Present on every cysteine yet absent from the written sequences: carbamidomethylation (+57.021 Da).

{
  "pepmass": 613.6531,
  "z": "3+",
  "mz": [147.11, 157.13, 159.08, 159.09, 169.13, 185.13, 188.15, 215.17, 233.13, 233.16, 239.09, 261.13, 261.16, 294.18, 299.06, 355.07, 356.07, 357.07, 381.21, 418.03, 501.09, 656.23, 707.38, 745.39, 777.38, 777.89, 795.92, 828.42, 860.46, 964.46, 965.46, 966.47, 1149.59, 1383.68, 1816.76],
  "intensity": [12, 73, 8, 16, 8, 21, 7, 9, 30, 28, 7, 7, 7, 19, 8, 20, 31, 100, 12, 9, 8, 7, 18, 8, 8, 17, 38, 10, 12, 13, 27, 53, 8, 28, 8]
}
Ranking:
  AITGLSM(+15.99)GGHGALYLSFK (0.90)
Monoisotopic mass: 1837.9397 Da
Error: -1.2 ppm
Bonds covered: 7 of 17
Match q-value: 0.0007
Protein: Candidate esterase Carbohydrate esterase family 1 (Fjoh_4810, A5FAG7)
Residues: 135-152
Taxon: Flavobacterium johnsoniae
Measured neutral mass: 1837.937 Da
Residues the ladder does not order: A1-I2, G4-L5, S6-M7, G8-L15
Ions assigned: 147.11 -> y_1, 157.13 -> a_2, 185.13 -> b_2, 294.18 -> y_2, 381.21 -> y_3, 745.39 -> y_15-64^2+, 777.38 -> y_15^2+, 1149.59 -> y_11, 1383.68 -> y_13

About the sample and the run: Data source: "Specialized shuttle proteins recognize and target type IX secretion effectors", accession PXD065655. Biological source: Flavobacterium johnsoniae. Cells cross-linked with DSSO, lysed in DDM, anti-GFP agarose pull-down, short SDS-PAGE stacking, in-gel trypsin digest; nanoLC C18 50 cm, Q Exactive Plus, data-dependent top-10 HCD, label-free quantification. Conditions of this sample: strain: CJ1827 (streptomycin-resistant derivative of ATCC 17061); material: cell lysate; medium: Casitone Yeast Extract (CYE); extract: anti-GFP co-immunoprecipitation after DSSO cross-linking. Digest: trypsin. The spectra were recorded on Q Exactive Plus. Fragments with a clear isotope pattern were recalculated as singly charged ions.